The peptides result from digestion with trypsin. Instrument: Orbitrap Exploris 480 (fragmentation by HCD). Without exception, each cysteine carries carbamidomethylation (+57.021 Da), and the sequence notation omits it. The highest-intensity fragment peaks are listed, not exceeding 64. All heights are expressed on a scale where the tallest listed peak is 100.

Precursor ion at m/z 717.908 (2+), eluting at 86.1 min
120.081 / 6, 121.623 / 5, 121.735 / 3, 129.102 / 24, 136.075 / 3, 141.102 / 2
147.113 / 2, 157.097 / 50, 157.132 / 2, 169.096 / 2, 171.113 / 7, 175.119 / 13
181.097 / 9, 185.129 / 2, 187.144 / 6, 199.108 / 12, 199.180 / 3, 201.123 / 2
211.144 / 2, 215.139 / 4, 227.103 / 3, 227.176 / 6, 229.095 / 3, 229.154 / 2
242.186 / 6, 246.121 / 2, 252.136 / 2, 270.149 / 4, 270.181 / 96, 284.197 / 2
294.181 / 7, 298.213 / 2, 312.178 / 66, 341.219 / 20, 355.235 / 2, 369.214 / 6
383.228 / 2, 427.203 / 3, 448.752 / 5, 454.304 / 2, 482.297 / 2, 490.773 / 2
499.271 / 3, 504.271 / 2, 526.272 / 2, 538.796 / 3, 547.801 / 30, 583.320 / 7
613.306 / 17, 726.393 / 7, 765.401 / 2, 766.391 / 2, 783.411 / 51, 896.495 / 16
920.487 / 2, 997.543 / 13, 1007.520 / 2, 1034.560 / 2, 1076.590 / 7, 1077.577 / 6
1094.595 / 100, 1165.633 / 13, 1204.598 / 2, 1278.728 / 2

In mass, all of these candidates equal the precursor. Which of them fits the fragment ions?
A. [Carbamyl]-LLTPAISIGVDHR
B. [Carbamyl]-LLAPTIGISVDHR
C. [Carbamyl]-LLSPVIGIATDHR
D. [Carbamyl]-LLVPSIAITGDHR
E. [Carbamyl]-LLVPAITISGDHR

B, that is, [Carbamyl]-LLAPTIGISVDHR. b and y ions matched to peaks: 12 for A, 19 for B, 8 for C, 8 for D and 8 for E.

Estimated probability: 90%
Peak identities: 129.102 a1 | 141.102 int. AP-CO | 157.097 b1 | 157.132 int. LA-CO | 169.096 int. AP | 171.113 int. IG | 175.119 y1 | 181.097 int. PT-H2O | 185.129 int. LA | 187.144 int. TI-CO | 199.108 int. PT | 201.123 int. IS | 215.139 int. TI | 242.186 a2 | 270.181 b2 | 284.197 int. IGI | 312.178 y2 | 341.219 b3 | 369.214 int. PTIG | 383.228 int. LAPT | 427.203 y3 | 448.752 y8++ | 482.297 int. PTIGI | 499.271 y9++ | 526.272 y4 | 538.796 y10-H2O++ | 547.801 y10++ | 583.320 y11++ | 613.306 y5 | 726.393 y6 | 765.401 y7-H2O | 766.391 y7-NH3 | 783.411 y7 | 896.495 y8 | 997.543 y9 | 1076.590 y10-H2O | 1077.577 y10-NH3 | 1094.595 y10 | 1165.633 y11 | 1278.728 y12